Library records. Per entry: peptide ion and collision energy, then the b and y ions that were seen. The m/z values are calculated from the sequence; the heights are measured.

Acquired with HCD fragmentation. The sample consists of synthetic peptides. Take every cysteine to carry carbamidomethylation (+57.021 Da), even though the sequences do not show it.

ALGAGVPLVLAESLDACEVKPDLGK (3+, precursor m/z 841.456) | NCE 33
147.11 <7> = y1
185.13 <36> = b2
204.13 <16> = y2
242.15 <53> = b3
313.19 <9> = b4
317.22 <31> = y3
329.20 <4> = y6++
370.21 <25> = b5
432.25 <6> = y4
469.28 <19> = b6
523.27 <1> = y9++
529.30 <100> = y5
558.79 <2> = y10++
616.30 <2> = y11++
657.39 <44> = y6
672.85 <1> = y12++
679.41 <2> = b8
716.36 <3> = y13++
756.46 <14> = y7
778.48 <2> = b9
780.88 <4> = y14++
816.40 <8> = y15++
872.94 <8> = y16++
885.50 <9> = y8
922.48 <6> = y17++
979.02 <2> = y18++
1027.55 <22> = y19++
1045.53 <13> = y9
1116.57 <19> = y10
1231.60 <20> = y11
1344.68 <9> = y12
1431.71 <17> = y13
1560.76 <15> = y14
1631.79 <18> = y15
1744.88 <12> = y16
1843.95 <2> = y17

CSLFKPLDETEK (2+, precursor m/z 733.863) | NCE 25
147.11 <1> = y1
248.07 <1> = b2
361.15 <2> = b3
506.25 <2> = y4
508.22 <2> = b4
610.33 <1> = y10++
733.37 <41> = b6
734.36 <100> = y6
831.41 <4> = y7
959.50 <2> = y8
961.48 <1> = b8
1106.57 <1> = y9
1320.61 <1> = b11

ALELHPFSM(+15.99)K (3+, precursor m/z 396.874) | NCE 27
147.11 <8> = y1
185.13 <27> = b2
294.15 <4> = y2
313.15 <16> = y5++
314.17 <2> = b3
381.18 <17> = y3
381.68 <46> = y6++
438.23 <13> = y7++
502.75 <47> = y8++
528.25 <8> = y4
559.29 <32> = y9++
564.31 <1> = b5
625.30 <100> = y5
762.36 <9> = y6
875.44 <3> = y7
1004.49 <1> = y8

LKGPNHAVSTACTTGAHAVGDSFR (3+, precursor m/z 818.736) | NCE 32
175.12 <31> = y1
242.19 <14> = b2
409.22 <80> = y3
444.72 <61> = y8++
508.75 <12> = y10++
538.80 <11> = b11++
559.27 <26> = y11++
581.27 <69> = y5
609.80 <14> = y12++
618.81 <10> = b12++
647.36 <16> = b6
680.34 <77> = y6
689.81 <26> = y13++
718.40 <16> = b7
725.33 <9> = y14++
748.37 <13> = b15++
751.37 <100> = y7
775.85 <10> = y15++
817.47 <13> = b8
852.42 <31> = b17++
868.90 <35> = y17++
887.94 <23> = b18++
888.43 <87> = y8
904.42 <25> = y18++
937.47 <14> = b19++
959.47 <19> = y9
972.95 <21> = y19++
1016.49 <46> = y10
1023.49 <20> = b21++
1076.58 <18> = b11
1078.50 <17> = y21++
1107.01 <23> = y22++
1117.54 <37> = y11
1218.59 <27> = y12
1378.62 <17> = y13
1566.77 <16> = b16

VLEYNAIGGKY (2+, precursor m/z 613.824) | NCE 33
182.08 <27> = y1
213.16 <71> = b2
310.18 <26> = y2
342.20 <20> = b3
367.20 <16> = y3
424.22 <69> = y4
537.30 <37> = y5
608.34 <27> = y6
690.35 <5> = b6
722.38 <38> = y7
885.45 <60> = y8
1014.49 <100> = y9
1127.57 <21> = y10

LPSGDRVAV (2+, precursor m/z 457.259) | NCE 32
118.09 <2> = y1
189.12 <2> = y2
211.14 <5> = b2
298.18 <1> = b3
313.67 <1> = b6++
363.20 <1> = b7++
398.72 <1> = b8++
400.72 <78> = y8++
444.29 <5> = y4
470.22 <1> = b5
559.32 <2> = y5
616.34 <25> = y6
626.33 <1> = b6
703.37 <100> = y7
725.39 <1> = b7
796.43 <1> = b8
800.43 <35> = y8

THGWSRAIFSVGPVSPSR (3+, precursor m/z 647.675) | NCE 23
175.12 <4> = y1
239.11 <48> = b2
296.14 <5> = b3
321.68 <21> = y6++
350.19 <15> = y7++
359.20 <3> = y3
398.70 <2> = b7++
399.73 <4> = y8++
443.24 <3> = y9++
446.24 <9> = y4
455.24 <14> = b8++
516.78 <4> = y10++
528.77 <16> = b9++
545.30 <4> = y5
572.29 <28> = b10++
608.84 <2> = y12++
621.82 <31> = b11++
642.36 <74> = y6
650.33 <61> = b12++
699.38 <58> = y7
730.40 <5> = y14++
748.39 <6> = b14++
791.91 <3> = b15++
798.45 <6> = y8
823.44 <9> = y15++
851.95 <100> = y16++
885.48 <10> = y9
909.47 <4> = b8
1032.55 <7> = y10
1056.54 <3> = b9
1143.57 <3> = b10
1242.64 <6> = b11
1299.66 <7> = b12

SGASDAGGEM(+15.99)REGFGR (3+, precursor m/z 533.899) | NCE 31
145.06 <38> = b2
175.12 <2> = y1
216.10 <26> = b3
303.13 <6> = b4
361.19 <1> = y6++
418.16 <3> = b5
434.71 <6> = y7++
436.23 <4> = y4
489.19 <1> = b6
527.74 <9> = y9++
556.25 <56> = y10++
591.77 <64> = y11++
649.28 <59> = y12++
692.80 <100> = y13++
728.32 <27> = y14++
756.83 <16> = y15++

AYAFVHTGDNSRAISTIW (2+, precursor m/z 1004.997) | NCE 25
205.10 <8> = y1
235.11 <19> = b2
306.14 <56> = b3
318.18 <15> = y2
453.21 <47> = b4
506.26 <7> = y4
524.28 <17> = y9++
552.28 <27> = b5
689.34 <44> = b6
695.83 <15> = b13++
729.36 <59> = y13++
752.37 <51> = b14++
778.89 <16> = y14++
790.39 <38> = b7
795.89 <12> = b15++
846.41 <65> = b16++
847.41 <26> = b8
852.43 <20> = y15++
887.95 <24> = y16++
902.95 <100> = b17++
933.52 <6> = y8
962.44 <15> = b9
969.48 <10> = y17++
1047.56 <24> = y9
1076.48 <5> = b10
1162.59 <4> = y10
1219.61 <66> = y11
1320.65 <68> = y12
1457.71 <75> = y13
1503.73 <8> = b14
1556.78 <17> = y14
1703.85 <9> = y15

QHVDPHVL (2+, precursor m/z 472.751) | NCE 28
132.10 <3> = y1
231.17 <15> = y2
266.12 <10> = b2
357.67 <20> = b6++
365.19 <4> = b3
368.23 <14> = y3
407.20 <6> = b7++
408.72 <6> = y7++
465.28 <100> = y4
480.22 <17> = b4
577.27 <3> = b5
580.31 <7> = y5
679.38 <10> = y6
714.33 <6> = b6
816.44 <1> = y7

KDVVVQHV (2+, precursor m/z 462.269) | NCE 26
118.09 <13> = y1
244.13 <29> = b2
255.15 <75> = y2
343.20 <16> = b3
383.20 <31> = y3
403.73 <68> = b7++
442.27 <16> = b4
482.27 <43> = y4
581.34 <52> = y5
669.39 <53> = b6
680.41 <45> = y6
795.44 <100> = y7

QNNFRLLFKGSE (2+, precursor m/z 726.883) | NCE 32
148.06 <38> = y1
235.09 <9> = y2
243.11 <8> = b2
420.21 <70> = y4
567.28 <29> = y5
581.33 <16> = b9++
609.84 <38> = b10++
653.36 <29> = b11++
662.85 <21> = y11++
773.41 <13> = b6
886.49 <64> = b7
949.55 <15> = y8
1033.56 <100> = b8
1096.61 <11> = y9
1161.65 <22> = b9
1210.66 <19> = y10
1324.70 <11> = y11